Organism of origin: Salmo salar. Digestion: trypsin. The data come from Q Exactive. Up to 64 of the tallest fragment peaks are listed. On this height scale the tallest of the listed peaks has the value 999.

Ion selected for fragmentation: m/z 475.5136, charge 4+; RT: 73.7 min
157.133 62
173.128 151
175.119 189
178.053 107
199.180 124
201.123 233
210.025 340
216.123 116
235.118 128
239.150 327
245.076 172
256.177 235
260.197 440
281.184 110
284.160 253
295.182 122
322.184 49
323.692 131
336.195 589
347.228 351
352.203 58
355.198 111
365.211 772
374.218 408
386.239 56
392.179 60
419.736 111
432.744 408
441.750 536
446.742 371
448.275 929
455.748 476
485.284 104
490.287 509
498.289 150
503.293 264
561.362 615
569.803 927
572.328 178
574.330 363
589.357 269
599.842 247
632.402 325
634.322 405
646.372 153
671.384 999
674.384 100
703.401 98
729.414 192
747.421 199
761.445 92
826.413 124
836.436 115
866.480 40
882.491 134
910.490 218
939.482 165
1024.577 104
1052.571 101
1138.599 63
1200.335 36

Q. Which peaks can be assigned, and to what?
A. 260.197 -> y2 +IK, 347.228 -> y3 +S, 448.275 -> y4 +T, 561.362 -> y5 +I, 281.184 -> y5(2+), 632.402 -> y6 +A, 761.445 -> y7 +E, 256.177 -> b2 +VR, 490.287 -> b4 +PH, 589.357 -> b5 +V, 295.182 -> b5(2+), 646.372 -> b6 +G, 323.692 -> b6(2+), 747.421 -> b7 +T, 374.218 -> b7(2+), 910.490 -> b8 +Y, 455.748 -> b8(2+), 1138.599 -> b10 +LD, 569.803 -> b10(2+), 634.322 -> b11(2+) +E, 239.150 -> b2-NH3, 572.328 -> b5-NH3, 729.414 -> b7-H2O, 365.211 -> b7-H2O(2+), 446.742 -> b8-H2O(2+), 882.491 -> a8, 173.128 -> int. SI-CO, 201.123 -> int. SI, 235.118 -> int. PH, 245.076 -> int. DE, 392.179 -> int. YLD

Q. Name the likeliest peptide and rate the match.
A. VRPHVGTYLDEAITSIK
Match probability: 99%
Alternatives: n/a